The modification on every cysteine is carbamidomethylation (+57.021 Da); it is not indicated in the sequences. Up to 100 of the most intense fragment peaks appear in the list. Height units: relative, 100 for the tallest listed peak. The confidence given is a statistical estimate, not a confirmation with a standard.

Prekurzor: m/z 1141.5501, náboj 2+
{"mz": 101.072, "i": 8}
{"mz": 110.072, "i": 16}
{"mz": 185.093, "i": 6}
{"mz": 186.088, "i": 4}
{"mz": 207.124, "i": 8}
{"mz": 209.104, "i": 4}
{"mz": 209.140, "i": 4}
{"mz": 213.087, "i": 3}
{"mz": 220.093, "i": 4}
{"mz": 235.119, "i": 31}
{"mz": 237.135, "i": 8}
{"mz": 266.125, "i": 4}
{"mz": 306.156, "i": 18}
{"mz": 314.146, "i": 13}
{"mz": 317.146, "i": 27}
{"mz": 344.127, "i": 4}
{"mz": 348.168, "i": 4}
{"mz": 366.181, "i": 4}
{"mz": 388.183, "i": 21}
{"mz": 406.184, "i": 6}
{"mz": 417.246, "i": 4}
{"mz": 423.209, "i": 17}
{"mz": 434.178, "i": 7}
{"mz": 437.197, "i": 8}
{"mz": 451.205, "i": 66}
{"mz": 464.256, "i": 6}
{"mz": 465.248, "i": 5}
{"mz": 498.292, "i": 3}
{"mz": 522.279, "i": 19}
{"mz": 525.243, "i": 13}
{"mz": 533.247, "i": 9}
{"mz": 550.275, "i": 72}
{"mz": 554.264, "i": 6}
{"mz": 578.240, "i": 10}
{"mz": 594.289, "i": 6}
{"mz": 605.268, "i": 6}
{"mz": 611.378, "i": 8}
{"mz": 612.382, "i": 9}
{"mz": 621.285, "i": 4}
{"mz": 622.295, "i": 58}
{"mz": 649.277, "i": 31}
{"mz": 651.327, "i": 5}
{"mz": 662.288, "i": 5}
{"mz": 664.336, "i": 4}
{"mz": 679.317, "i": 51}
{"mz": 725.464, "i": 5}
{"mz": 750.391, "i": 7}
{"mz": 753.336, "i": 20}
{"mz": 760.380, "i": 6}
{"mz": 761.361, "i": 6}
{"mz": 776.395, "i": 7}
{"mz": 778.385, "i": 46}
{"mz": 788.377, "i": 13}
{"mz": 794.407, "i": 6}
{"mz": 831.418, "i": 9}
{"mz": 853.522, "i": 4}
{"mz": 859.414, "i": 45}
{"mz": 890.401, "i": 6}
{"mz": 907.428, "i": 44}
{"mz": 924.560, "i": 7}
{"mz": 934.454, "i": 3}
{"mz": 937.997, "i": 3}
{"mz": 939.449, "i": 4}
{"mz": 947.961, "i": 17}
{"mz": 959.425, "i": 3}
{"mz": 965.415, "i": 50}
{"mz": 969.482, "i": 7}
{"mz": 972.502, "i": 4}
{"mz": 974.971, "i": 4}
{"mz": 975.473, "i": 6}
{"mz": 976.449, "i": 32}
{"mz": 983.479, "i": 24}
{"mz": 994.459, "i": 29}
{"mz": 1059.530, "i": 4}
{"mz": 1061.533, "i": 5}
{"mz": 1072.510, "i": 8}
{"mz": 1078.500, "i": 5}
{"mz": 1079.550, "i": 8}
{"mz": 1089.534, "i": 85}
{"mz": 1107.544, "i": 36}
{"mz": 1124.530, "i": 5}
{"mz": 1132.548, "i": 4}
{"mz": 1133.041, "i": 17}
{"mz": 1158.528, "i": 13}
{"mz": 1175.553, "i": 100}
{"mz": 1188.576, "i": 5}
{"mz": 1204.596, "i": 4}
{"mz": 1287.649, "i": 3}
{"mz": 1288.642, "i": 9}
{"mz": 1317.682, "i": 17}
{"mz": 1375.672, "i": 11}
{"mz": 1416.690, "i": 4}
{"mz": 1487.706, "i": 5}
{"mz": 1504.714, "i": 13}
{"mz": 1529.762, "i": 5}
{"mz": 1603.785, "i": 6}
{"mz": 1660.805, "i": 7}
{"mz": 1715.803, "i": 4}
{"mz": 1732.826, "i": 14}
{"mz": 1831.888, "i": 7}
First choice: NAQHVEVESIPLPDMPHAPSN - 99%
PTMs: none
Formula: C98H152N28O33S
Bonds covered: 17 of 20
Taxon: Homo sapiens
Order taken from the database: N1-A2, P13-D14, S20-N21
Annotation: 101.072 = Q immonium; 110.072 = H immonium; 185.093 = PS internal; 186.088 = b2; 207.124 = PH-CO internal; 209.104 = HA internal; 209.140 = HV-CO internal; 213.087 = PD internal; 220.093 = y2; 235.119 = PH internal; 237.135 = HV internal; 266.125 = QH internal; 306.156 = PHA internal; 314.146 = b3; 317.146 = y3; 344.127 = PDM internal; 348.168 = HVE-H2O internal; 366.181 = HVE internal; 388.183 = y4; 423.209 = a4; 434.178 = b4-NH3; 437.197 = MPHA internal; 451.205 = b4; 465.248 = HVEV internal; 522.279 = a5; 525.243 = y5; 533.247 = b5-NH3; 550.275 = b5; 554.264 = PLPDM internal; 578.240 = PDMPH internal; 594.289 = b11-NH3++; 605.268 = y6-NH3; 622.295 = y6; 649.277 = PDMPHA internal; 651.327 = a6; 662.288 = b6-NH3; 679.317 = b6; 750.391 = a7; 753.336 = y7; 760.380 = b7-H2O; 761.361 = b7-NH3; 778.385 = b7; 890.401 = b8-NH3; 907.428 = b8; 939.449 = b17-NH3++; 947.961 = b17++; 965.415 = y9; 974.971 = b18-NH3++; 975.473 = b18-NH3++ iso1; 976.449 = b9-H2O; 983.479 = b18++; 994.459 = b9; 1078.500 = y10; 1079.550 = a10; 1089.534 = b10-H2O; 1107.544 = b10; 1132.548 = precursor-H2O++; 1133.041 = precursor-NH3++; 1158.528 = y11-NH3; 1175.553 = y11; 1204.596 = b11; 1288.642 = y12; 1317.682 = b12; 1375.672 = y13; 1504.714 = y14; 1529.762 = b14; 1603.785 = y15; 1660.805 = b15; 1715.803 = y16-NH3; 1732.826 = y16; 1831.888 = y17

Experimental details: The sample derives from Homo sapiens. Fragmentation was carried out by HCD.